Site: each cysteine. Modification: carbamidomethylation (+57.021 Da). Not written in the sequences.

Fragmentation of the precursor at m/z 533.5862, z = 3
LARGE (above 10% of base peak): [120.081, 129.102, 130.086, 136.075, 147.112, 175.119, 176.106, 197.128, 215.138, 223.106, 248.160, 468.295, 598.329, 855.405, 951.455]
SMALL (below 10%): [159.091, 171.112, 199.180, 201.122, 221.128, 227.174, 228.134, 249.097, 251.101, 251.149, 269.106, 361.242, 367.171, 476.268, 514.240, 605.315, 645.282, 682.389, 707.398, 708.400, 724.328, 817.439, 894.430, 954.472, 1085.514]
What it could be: {"FTQHMVSYEDLTK": "very high"}
Theoretical neutral mass: 1597.7446 Da
Precursor mass error: -4.9 ppm
Bonds covered: 8 of 12
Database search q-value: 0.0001
Organism: Mus musculus
Order not shown by the fragments: F1-H4, S7-Y8
Identified fragments: {"immonium F": 120.08, "y(1)-18": 129.10, "y(1)-17": 130.09, "immonium Y": 136.08, "y(1)": 147.11, "int LT-18": 197.13, "int LT": 215.14, "a(2)": 221.13, "int SY-28": 223.11, "y(2)": 248.16, "int SY": 251.10, "int HM": 269.11, "y(3)": 361.24, "int TQH": 367.17, "y(4)": 476.27, "b(4)": 514.24, "y(5)": 605.32, "b(5)": 645.28, "y(7)": 855.41, "y(8)": 954.47, "y(9)": 1085.51}

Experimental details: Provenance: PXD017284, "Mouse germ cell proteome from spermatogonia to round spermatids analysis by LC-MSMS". This one is from Mus musculus. Sample details: material: male germ cells; fraction: fraction 3. Enzyme used for proteolysis: trypsin. Fragmentation by HCD; spectra measured on Q Exactive HF.